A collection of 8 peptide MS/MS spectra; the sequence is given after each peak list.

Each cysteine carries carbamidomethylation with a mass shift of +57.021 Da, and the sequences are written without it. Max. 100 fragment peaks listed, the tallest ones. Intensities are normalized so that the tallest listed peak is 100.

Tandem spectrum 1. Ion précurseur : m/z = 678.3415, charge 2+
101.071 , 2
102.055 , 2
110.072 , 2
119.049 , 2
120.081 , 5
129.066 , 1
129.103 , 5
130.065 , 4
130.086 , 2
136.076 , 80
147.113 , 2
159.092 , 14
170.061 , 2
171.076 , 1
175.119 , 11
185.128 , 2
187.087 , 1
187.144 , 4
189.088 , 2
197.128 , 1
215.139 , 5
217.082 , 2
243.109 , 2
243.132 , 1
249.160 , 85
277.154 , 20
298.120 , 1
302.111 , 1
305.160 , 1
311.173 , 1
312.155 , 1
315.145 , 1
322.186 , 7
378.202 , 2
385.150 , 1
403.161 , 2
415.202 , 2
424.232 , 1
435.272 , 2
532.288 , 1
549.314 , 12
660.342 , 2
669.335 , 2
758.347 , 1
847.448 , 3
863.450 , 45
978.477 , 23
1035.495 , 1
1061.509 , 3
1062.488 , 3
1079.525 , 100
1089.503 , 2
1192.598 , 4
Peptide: YITDWQNIFR [0.99]
Modified residues: none; Formula: C64H90N16O17; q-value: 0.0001; Protein's organism: Danio rerio
Assignments: [(101.071, "imm. Q"), (120.081, "imm. F"), (136.076, "imm. Y"), (159.092, "imm. W"), (175.119, "y1"), (187.144, "IT-28 internal"), (189.088, "TD-28 internal"), (197.128, "IT-18 internal"), (215.139, "IT internal"), (217.082, "TD internal"), (243.109, "QN internal"), (249.160, "a2"), (277.154, "b2"), (302.111, "DW internal"), (305.160, "y2-17"), (315.145, "WQ internal"), (322.186, "y2"), (378.202, "b3"), (385.150, "TDW-18 internal"), (403.161, "TDW internal"), (435.272, "y3"), (532.288, "y4-17"), (549.314, "y4"), (660.342, "y5-17"), (669.335, "precursor-18^2"), (863.450, "y6"), (978.477, "y7"), (1061.509, "y8-18"), (1079.525, "y8")]

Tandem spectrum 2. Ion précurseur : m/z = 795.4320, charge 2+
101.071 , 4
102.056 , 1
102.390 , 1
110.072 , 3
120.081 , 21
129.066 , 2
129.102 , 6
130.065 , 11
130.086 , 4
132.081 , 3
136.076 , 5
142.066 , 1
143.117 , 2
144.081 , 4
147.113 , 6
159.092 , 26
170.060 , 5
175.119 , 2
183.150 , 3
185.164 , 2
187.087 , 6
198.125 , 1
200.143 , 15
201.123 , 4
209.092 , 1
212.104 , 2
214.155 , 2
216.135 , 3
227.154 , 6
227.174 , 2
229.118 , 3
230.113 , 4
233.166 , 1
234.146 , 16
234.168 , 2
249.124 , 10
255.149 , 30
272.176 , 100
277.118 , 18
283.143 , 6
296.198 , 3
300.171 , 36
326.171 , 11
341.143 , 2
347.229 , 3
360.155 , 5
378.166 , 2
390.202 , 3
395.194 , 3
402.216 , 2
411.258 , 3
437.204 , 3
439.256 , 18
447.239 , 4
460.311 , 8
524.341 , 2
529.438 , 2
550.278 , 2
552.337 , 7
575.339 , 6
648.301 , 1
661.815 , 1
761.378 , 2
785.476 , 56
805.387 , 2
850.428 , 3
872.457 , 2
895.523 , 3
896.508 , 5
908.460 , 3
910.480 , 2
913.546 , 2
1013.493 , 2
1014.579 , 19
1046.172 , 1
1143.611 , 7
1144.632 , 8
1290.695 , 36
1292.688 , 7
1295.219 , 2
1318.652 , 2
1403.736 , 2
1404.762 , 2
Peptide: WLFETQPLDLISK [0.99]
Modified residues: none; Formula: C76H116N16O21; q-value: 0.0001; Protein's organism: Danio rerio
Assignments: [(101.071, "imm. Q"), (102.056, "imm. E"), (120.081, "imm. F"), (129.102, "y1-18"), (130.086, "y1-17"), (147.113, "y1"), (159.092, "imm. W"), (201.123, "IS internal"), (212.104, "TQ-18 internal"), (216.135, "y2-18"), (227.174, "LI internal"), (229.118, "LD internal"), (230.113, "TQ internal"), (234.146, "y2"), (249.124, "FE-28 internal"), (272.176, "a2"), (277.118, "FE internal"), (300.171, "b2"), (326.171, "PLD internal"), (347.229, "y3"), (360.155, "FET-18 internal"), (378.166, "FET internal"), (390.202, "LFE internal"), (439.256, "PLDL internal"), (447.239, "b3"), (460.311, "y4"), (552.337, "PLDLI internal"), (575.339, "y5"), (785.476, "y7"), (805.387, "b6"), (895.523, "y8-18"), (896.508, "y8-17"), (1014.579, "y9"), (1290.695, "y11")]

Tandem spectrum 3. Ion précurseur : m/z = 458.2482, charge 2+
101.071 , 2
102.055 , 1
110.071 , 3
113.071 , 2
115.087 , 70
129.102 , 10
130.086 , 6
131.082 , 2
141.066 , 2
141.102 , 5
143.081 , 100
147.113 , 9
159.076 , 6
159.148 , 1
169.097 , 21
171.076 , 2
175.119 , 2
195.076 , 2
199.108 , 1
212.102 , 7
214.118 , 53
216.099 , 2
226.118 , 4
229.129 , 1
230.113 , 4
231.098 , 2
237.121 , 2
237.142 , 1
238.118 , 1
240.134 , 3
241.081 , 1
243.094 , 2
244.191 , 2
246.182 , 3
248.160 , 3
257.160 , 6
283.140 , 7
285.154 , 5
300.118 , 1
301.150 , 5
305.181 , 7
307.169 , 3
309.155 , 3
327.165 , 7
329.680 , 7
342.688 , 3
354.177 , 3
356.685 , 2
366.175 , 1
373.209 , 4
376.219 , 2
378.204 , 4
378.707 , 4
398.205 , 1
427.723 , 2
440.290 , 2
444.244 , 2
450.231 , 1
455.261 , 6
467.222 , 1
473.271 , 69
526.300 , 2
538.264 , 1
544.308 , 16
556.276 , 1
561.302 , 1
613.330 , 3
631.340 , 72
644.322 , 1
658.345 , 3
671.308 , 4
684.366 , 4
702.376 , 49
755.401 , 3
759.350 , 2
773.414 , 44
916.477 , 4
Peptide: AAAASAPAGTK [0.99]
Modified residues: none; Formula: C38H66N12O14; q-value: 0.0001; Protein's organism: Danio rerio
Assignments: [(115.087, "a2"), (129.102, "y1-18"), (130.086, "y1-17"), (131.082, "AS-28 internal"), (141.066, "AS-18 internal"), (141.102, "AP-28 internal"), (143.081, "b2"), (147.113, "y1"), (159.076, "AS internal"), (169.097, "AP internal"), (212.102, "AAS-18 internal"), (214.118, "b3"), (226.118, "PAG internal"), (230.113, "AAS internal"), (237.142, "y5^2"), (240.134, "APA internal"), (248.160, "y2"), (257.160, "a4"), (285.154, "b4"), (301.150, "AAAS internal"), (305.181, "y3"), (307.169, "y7-18^2"), (327.165, "ASAP internal"), (342.688, "y8-18^2"), (354.177, "b5-18"), (376.219, "y4"), (378.204, "y9-18^2"), (455.261, "y5-18"), (473.271, "y5"), (526.300, "y6-18"), (544.308, "y6"), (613.330, "y7-18"), (631.340, "y7"), (684.366, "y8-18"), (702.376, "y8"), (755.401, "y9-18"), (773.414, "y9")]

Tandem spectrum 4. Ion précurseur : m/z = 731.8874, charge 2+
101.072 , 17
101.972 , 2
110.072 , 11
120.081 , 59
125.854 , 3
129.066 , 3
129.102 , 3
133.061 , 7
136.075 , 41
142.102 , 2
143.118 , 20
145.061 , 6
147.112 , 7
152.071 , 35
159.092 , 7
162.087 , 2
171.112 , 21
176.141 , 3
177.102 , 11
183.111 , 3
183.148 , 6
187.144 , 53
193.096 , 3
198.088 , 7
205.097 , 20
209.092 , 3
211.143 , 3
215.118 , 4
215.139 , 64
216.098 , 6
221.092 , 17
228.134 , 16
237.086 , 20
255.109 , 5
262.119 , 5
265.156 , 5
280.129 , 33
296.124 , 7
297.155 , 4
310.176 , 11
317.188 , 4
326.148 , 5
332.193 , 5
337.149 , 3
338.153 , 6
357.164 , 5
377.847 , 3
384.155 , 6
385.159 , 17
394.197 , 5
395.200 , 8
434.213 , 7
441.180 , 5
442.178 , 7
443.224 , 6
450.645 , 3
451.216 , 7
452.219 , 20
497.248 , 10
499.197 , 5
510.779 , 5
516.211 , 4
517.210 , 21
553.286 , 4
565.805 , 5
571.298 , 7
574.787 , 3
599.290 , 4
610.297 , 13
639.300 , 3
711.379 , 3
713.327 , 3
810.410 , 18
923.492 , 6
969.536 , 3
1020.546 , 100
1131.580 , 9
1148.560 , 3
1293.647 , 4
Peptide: VAGSQPLTVNWYK [0.99]
Modified residues: none; Formula: C68H103N17O19; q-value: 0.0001; Protein's organism: Danio rerio
Assignments: [(101.072, "imm. Q"), (129.102, "y1-18"), (136.075, "imm. Y"), (143.118, "a2"), (147.112, "y1"), (159.092, "imm. W"), (171.112, "b2"), (198.088, "AGS-18 internal"), (216.098, "AGS internal"), (228.134, "b3"), (297.155, "b4-18"), (310.176, "y2"), (443.224, "b5"), (510.779, "y8^2"), (565.805, "y9-18^2"), (610.297, "y4"), (711.379, "PLTVNW internal"), (810.410, "y6"), (923.492, "y7"), (1020.546, "y8"), (1131.580, "y9-17")]

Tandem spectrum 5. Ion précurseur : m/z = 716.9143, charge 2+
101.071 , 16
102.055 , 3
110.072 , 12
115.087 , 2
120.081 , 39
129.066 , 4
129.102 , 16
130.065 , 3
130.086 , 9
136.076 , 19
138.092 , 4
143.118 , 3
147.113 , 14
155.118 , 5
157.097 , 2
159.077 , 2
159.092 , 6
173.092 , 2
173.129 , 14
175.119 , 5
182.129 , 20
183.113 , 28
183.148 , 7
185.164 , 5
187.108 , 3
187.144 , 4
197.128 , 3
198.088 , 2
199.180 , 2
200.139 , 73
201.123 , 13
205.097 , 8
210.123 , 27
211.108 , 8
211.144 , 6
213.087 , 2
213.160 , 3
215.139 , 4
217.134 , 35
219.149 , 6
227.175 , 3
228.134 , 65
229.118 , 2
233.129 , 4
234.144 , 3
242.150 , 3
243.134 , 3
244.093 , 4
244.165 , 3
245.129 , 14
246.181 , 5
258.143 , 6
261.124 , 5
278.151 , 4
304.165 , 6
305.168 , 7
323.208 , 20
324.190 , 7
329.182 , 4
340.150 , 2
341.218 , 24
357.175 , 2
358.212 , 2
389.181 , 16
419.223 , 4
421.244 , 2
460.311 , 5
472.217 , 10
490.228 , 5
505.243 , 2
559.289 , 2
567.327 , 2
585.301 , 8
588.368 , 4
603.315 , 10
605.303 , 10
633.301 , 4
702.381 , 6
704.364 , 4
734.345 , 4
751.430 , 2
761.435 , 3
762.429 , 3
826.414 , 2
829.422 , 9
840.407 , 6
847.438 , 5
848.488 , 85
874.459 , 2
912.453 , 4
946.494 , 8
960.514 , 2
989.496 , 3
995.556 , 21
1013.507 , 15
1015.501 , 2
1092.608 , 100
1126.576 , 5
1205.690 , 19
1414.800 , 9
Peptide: QVLPFPYQTIVK [0.99]
Modified residues: none; Formula: C70H109N15O17; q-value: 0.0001; Protein's organism: Danio rerio
Assignments: [(101.071, "a1"), (120.081, "imm. F"), (129.102, "y1-18"), (130.086, "y1-17"), (136.076, "imm. Y"), (147.113, "y1"), (183.148, "LP-28 internal"), (185.164, "VL-28 internal"), (187.144, "TI-28 internal"), (197.128, "TI-18 internal"), (200.139, "a2"), (210.123, "b2-18"), (211.108, "b2-17"), (211.144, "LP internal"), (213.160, "VL internal"), (215.139, "TI internal"), (217.134, "PF-28 internal"), (228.134, "b2"), (233.129, "PY-28 internal"), (245.129, "PF internal"), (246.181, "y2"), (261.124, "PY internal"), (323.208, "b3-18"), (324.190, "b3-17"), (341.218, "b3"), (358.212, "LPF internal"), (389.181, "PYQ internal"), (421.244, "b4-17"), (460.311, "y4"), (490.228, "PYQT internal"), (505.243, "PFPY internal"), (567.327, "b5-18"), (588.368, "y5"), (603.315, "PYQTI internal"), (633.301, "PFPYQ internal"), (702.381, "PYQTIV internal"), (734.345, "PFPYQT internal"), (751.430, "y6"), (848.488, "y7"), (995.556, "y8"), (1092.608, "y9"), (1205.690, "y10")]

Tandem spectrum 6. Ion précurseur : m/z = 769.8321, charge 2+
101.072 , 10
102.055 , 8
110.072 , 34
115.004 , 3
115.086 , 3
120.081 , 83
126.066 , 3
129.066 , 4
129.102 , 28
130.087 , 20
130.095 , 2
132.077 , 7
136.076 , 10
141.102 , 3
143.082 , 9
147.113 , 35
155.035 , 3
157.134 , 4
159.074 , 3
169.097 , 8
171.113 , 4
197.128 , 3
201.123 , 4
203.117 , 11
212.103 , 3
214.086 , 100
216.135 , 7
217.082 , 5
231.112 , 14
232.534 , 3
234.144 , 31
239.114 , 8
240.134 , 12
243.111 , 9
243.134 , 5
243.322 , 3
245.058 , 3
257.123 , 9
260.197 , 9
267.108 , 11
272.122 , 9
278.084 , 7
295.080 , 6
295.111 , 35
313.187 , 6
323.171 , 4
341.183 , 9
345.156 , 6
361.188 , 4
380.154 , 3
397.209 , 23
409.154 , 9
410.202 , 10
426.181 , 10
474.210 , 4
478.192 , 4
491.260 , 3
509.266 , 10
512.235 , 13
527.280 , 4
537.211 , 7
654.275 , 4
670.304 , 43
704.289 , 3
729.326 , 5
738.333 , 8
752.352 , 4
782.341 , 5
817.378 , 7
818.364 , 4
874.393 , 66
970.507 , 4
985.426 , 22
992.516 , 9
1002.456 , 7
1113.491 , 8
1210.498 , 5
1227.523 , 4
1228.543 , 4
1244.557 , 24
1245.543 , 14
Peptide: FM(+15.99)NQQGFGTDYSK [0.99]
Modified residues: oxidation on M2; Formula: C67H95N17O23S; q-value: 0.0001; Protein's organism: Danio rerio
Assignments: [(101.072, "imm. Q"), (120.081, "imm. F"), (129.102, "y1-18"), (130.087, "y1-17"), (136.076, "imm. Y"), (147.113, "y1"), (216.135, "y2-18"), (217.082, "TD internal"), (231.112, "b2-64"), (234.144, "y2"), (243.111, "NQ internal"), (257.123, "QQ internal"), (295.111, "b2"), (345.156, "b3-64"), (397.209, "y3"), (409.154, "b3"), (512.235, "y4"), (537.211, "b4"), (670.304, "y6"), (704.289, "b6-18"), (817.378, "y7"), (874.393, "y8"), (985.426, "y9-17"), (1002.456, "y9"), (1113.491, "y10-17"), (1227.523, "y11-17"), (1244.557, "y11")]

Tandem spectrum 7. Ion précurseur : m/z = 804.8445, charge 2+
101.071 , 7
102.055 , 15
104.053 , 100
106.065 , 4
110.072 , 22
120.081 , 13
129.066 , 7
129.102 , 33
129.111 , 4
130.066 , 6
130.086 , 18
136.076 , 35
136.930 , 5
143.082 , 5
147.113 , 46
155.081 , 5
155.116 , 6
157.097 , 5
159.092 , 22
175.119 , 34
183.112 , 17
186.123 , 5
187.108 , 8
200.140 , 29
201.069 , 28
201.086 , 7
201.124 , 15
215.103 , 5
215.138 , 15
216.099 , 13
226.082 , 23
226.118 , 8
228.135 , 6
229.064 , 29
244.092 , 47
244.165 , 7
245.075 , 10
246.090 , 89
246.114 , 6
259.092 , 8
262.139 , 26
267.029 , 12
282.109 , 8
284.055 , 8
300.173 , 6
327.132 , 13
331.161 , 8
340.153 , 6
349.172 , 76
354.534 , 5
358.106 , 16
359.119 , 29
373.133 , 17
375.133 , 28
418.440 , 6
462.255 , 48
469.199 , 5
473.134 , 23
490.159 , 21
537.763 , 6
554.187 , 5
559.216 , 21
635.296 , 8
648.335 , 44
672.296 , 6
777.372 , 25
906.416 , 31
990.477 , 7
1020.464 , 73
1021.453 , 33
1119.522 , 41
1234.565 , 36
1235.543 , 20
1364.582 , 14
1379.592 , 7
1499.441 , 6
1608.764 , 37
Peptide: MNEDVNEEWISDK [0.99]
Modified residues: none; Formula: C67H101N17O27S; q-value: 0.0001; Protein's organism: Danio rerio
Assignments: [(102.055, "imm. E"), (104.053, "imm. M"), (129.102, "y1-18"), (130.086, "y1-17"), (147.113, "y1"), (159.092, "imm. W"), (183.112, "IS-18 internal"), (187.108, "DV-28 internal"), (201.124, "IS internal"), (215.103, "DV internal"), (216.099, "NE-28 internal"), (226.082, "NE-18 internal"), (229.064, "b2-17"), (244.092, "NE internal"), (245.075, "ED internal"), (246.090, "b2"), (259.092, "EE internal"), (262.139, "y2"), (300.173, "WI internal"), (331.161, "y3-18"), (349.172, "y3"), (358.106, "b3-17"), (359.119, "NED internal"), (373.133, "NEE internal"), (375.133, "b3"), (462.255, "y4"), (473.134, "b4-17"), (490.159, "b4"), (559.216, "NEEW internal"), (648.335, "y5"), (777.372, "y6"), (906.416, "y7"), (1020.464, "y8"), (1119.522, "y9"), (1234.565, "y10")]

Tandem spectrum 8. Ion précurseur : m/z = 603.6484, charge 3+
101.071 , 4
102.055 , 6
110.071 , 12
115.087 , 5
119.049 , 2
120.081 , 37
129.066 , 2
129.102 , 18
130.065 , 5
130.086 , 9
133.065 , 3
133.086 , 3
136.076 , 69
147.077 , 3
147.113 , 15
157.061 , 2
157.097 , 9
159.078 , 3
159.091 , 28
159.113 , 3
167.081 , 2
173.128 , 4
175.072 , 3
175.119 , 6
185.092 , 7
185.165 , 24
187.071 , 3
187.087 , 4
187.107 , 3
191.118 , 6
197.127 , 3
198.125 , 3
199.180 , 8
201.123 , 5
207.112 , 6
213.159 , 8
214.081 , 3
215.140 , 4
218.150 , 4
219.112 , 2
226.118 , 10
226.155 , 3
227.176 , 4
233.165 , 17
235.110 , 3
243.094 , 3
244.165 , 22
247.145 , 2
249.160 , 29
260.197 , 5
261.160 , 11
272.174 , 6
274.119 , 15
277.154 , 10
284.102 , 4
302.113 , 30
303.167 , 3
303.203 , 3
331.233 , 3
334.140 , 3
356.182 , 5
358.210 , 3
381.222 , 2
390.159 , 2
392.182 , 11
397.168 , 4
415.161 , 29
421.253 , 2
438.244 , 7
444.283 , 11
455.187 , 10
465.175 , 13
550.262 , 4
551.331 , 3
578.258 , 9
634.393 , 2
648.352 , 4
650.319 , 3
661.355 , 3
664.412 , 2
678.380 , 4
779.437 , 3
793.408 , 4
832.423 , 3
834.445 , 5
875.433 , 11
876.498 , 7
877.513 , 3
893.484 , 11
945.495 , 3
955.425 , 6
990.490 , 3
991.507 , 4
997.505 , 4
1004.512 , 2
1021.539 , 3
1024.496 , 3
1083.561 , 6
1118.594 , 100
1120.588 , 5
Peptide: IYDWIPQNDLLGHPK [0.99]
Modified residues: none; Formula: C85H125N21O23; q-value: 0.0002
Assignments: [(101.071, "imm. Q"), (110.071, "imm. H"), (129.102, "y1-18"), (130.086, "y1-17"), (136.076, "imm. Y"), (147.113, "y1"), (159.091, "imm. W"), (191.118, "y3^2"), (198.125, "PQ-28 internal"), (199.180, "LL-28 internal"), (226.118, "PQ internal"), (226.155, "y2-18"), (227.176, "LL internal"), (244.165, "y2"), (249.160, "a2"), (274.119, "DW-28 internal"), (277.154, "b2"), (302.113, "DW internal"), (381.222, "y3"), (392.182, "b3"), (421.253, "LLGH internal"), (438.244, "y4"), (455.187, "PQND internal"), (465.175, "YDW internal"), (550.262, "a4"), (551.331, "y5"), (578.258, "b4"), (664.412, "y6"), (779.437, "y7"), (893.484, "y8"), (1004.512, "y9-17"), (1021.539, "y9"), (1118.594, "y10")]

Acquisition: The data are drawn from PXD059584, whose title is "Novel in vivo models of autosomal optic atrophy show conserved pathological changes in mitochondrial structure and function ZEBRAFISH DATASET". Sample organism: Danio rerio. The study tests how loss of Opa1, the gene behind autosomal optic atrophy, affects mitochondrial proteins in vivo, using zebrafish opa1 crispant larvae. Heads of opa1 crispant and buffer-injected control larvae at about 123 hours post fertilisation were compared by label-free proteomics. 25 larval heads lysed in LYSE buffer with beads and sonication; iST kit (PreOmics) digestion; C18 nano-LC (Ultimate 3000 RSLCnano) on Q Exactive, HCD; MaxQuant label-free quantification. The digesting enzyme was trypsin. Mass spectrometer used: Q Exactive. These are deconvoluted peaks, so an ion of higher charge, the precursor included, can appear at its 1+ m/z.